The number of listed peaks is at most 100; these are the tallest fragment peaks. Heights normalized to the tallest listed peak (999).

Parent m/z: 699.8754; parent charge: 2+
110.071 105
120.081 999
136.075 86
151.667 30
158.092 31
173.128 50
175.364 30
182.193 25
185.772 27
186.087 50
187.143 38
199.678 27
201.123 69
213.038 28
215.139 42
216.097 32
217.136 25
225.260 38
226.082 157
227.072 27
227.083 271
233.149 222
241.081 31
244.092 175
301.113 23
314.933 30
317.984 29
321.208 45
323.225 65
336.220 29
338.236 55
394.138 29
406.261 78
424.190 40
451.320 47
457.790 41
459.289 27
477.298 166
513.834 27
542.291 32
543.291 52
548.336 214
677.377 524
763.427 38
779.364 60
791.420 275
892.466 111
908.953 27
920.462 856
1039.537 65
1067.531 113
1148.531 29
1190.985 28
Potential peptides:
1. (+304.21)-TAAENEFVTL	very high, 99%
Error: -0.0 ppm
Observed mass: 1397.736 Da
Termini: one end was not made by the enzyme
What each peak is:
120.081 → immonium F
173.128 → internal VT-CO
201.123 → internal VT
215.139 → y2-H2O+
216.097 → internal EN-CO
226.082 → internal EN-H2O
233.149 → y2+
244.092 → internal EN
406.261 → b1+
459.289 → b2-H2O+
477.298 → b2+
548.336 → b3+
677.377 → b4+
763.427 → a5+
791.420 → b5+
892.466 → a6+
920.462 → b6+
1039.537 → a7+
1067.531 → b7+

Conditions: Organism of origin: Rattus norvegicus. The protease used was trypsin. The instrument in this experiment was Orbitrap Exploris 480. Note that fragments of known charge are reported as if singly charged.